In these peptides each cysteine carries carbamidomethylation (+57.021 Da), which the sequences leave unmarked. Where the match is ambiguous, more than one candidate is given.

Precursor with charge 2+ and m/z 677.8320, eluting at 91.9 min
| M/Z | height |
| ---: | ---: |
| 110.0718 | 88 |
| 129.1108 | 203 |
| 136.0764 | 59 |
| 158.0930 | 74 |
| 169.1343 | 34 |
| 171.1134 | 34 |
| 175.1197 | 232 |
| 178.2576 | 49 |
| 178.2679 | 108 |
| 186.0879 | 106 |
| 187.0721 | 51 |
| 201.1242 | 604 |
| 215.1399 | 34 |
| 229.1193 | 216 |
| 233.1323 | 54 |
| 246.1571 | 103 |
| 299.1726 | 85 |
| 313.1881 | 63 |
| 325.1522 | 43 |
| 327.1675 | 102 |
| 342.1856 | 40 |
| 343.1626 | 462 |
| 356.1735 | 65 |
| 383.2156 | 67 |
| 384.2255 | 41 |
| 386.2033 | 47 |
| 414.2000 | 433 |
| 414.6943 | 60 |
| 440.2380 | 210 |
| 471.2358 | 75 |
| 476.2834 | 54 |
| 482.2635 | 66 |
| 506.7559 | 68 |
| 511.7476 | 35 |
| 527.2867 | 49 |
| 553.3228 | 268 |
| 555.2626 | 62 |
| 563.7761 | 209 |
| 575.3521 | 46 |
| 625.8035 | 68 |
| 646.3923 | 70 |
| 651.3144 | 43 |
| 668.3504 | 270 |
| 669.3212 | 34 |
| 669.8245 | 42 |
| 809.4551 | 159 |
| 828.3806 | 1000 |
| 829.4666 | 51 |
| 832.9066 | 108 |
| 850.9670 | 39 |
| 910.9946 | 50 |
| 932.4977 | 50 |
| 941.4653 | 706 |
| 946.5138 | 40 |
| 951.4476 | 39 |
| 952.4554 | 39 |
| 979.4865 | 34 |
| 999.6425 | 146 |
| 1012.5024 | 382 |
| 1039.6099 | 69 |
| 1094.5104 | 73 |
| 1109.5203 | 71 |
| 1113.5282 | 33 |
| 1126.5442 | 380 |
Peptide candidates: {"DINALCDLGHAR": "almost certain, 99%"}
Precursor mass error: +2.6 ppm | Cleavages seen: 10 of 11 | Organism: Rhizobium etli | Order not fixed by the main ion series: D1-I2
Ions assigned: 175.1197: y1 +R, 246.1571: y2 +A, 383.2156: y3 +H, 440.2380: y4 +G, 553.3228: y5 +L, 668.3504: y6 +D, 828.3806: y7 +C, 414.6943: y7++, 941.4653: y8 +L, 471.2358: y8++, 1012.5024: y9 +A, 506.7559: y9++, 1126.5442: y10 +N, 563.7761: y10++, 229.1193: b2 +DI, 343.1626: b3 +N, 414.2000: b4 +A, 527.2867: b5 +L, 555.2626: b10++, 158.0930: y1-NH3, 325.1522: b3-H2O, 201.1242: a2, 386.2033: a4, 669.3212: p-NH3++, 171.1134: internal LG, 186.0879: internal NA, 299.1726: internal INA, 110.0718: imm(H), 669.8245: p-NH3++ M+1

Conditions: Source organism: Rhizobium etli CFN 42. Sample conditions: strain: CFN42; material: bacteroids from root nodules; setting: symbiosis with Phaseolus vulgaris; time: 18 days post-inoculation. The protein sample was treated with trypsin for digestion. Acquisition details: instrument LTQ, fragmentation HCD.